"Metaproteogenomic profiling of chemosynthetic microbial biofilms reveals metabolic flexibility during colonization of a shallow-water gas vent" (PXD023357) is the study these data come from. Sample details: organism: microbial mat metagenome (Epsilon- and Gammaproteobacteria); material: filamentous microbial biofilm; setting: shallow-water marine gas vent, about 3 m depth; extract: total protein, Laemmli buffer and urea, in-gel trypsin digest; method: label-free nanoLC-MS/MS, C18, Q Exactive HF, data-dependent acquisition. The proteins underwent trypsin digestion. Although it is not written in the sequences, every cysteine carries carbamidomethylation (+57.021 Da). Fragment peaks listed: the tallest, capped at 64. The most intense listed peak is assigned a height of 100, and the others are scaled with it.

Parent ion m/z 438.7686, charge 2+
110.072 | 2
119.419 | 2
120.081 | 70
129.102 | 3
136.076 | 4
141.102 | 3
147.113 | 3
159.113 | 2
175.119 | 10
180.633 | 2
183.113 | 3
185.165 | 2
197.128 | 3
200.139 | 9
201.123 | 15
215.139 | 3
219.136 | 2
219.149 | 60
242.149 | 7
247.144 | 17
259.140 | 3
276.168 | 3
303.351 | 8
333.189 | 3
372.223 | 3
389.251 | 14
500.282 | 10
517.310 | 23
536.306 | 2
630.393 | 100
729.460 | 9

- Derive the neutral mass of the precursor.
  875.523 Da, i.e. (m/z − 1.00728) × 2.

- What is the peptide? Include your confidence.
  {"FVLQLTR": "99%"}

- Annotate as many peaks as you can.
  Imm-F 120.08
y1 175.12
internal LT-H2O 197.13
internal LT 215.14
a2 219.15
internal LQ 242.15
b2 247.14
y2-NH3 259.14
y2 276.17
y3-NH3 372.22
y3 389.25
y4-NH3 500.28
y4 517.31
y5 630.39
y6 729.46

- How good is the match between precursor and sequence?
  The error is -0.3 ppm, given a calculated m/z of 438.7687.

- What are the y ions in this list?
  y1, y2, y3, y4, y5 and y6.

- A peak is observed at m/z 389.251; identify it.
  m/z 389.251 corresponds to y3, i.e. the last 3 residues (LTR), charge 1+.